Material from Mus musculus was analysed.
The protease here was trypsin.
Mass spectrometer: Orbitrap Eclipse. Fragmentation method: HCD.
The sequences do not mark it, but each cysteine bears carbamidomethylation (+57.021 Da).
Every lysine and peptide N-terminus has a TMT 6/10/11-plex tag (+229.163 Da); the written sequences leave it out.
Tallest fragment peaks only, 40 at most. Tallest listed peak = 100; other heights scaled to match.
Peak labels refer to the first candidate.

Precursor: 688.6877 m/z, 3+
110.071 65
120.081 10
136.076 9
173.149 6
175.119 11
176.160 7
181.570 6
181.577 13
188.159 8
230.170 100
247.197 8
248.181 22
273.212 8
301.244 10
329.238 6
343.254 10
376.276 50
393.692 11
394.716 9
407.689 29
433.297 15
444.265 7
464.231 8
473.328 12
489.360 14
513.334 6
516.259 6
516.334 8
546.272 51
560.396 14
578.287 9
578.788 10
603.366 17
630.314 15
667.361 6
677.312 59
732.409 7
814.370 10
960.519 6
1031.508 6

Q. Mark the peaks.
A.
  376.28 y1 +K
  433.30 y2 +G
  667.36 y4 +SM(ox)
  546.27 b3 +NSD
  677.31 b4 +M
  814.37 b5 +H
  407.69 b5++
  464.23 b6++ +L
  578.29 b8++ +LD
  516.33 y3-CH4SO
  603.37 y4-CH4SO
  732.41 y5-CH4SO
  960.52 y7-CH4SO
  110.07 H immonium
  230.17 cleaved tag
  578.79 b8++ 13C

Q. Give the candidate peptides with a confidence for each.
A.
#1 NSDMHLLDLESM(ox)GK - 99%

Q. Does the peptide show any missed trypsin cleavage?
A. No missed sites.

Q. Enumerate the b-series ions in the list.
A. b3, b4, b5, b6 and b8.